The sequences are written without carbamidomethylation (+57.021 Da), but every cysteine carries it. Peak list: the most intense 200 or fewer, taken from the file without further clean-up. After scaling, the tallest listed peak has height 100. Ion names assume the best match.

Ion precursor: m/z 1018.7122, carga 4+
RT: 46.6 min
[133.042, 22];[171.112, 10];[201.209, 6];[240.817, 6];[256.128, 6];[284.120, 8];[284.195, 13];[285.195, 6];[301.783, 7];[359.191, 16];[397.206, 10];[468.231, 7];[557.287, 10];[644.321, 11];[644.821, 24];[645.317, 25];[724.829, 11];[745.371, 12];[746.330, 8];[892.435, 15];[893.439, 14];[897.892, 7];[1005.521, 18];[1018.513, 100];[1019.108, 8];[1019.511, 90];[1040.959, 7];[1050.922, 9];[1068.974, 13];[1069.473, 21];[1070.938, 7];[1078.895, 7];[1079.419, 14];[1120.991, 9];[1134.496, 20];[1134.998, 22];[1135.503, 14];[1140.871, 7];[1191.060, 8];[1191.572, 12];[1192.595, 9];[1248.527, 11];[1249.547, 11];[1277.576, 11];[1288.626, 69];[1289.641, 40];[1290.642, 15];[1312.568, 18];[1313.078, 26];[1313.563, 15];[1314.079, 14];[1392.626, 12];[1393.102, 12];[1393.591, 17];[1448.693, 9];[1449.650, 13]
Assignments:
133.042 immonium C(cam)
171.112 b2
284.120 internal-PGE
284.195 b3
359.191 y3
397.206 internal-PGEI
557.287 y5
644.321 y6
644.821 y12++
645.317 internal-PGEIFT
724.829 y13++
745.371 y7
892.435 y8
893.439 y8 M+1
897.892 b18++
1005.521 y9
1068.974 b22++
1069.473 b22++ M+1
1134.496 b23++
1134.998 b23++ M+1
1135.503 b23++ M+2
1191.060 b24++
1191.572 b24++ M+1
1248.527 b25++
1288.626 y12
1312.568 b27++
1313.078 b27++ M+1
1448.693 y13
Best candidate: VAILSGGGSGHEPMHCGFVGEGMLDGACPGEIFTSPTPDK (prob. 90%)
PTMs: only the fixed ones
Monoisotopic mass: 4070.8271 Da
Share of listed intensity explained: 50%
Cleavages seen: 15 of 39
Measured neutral mass: 4070.820 Da

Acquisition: Enzymatic digestion was performed using trypsin. Instrument used: Orbitrap Exploris 480. Fragmentation used: HCD.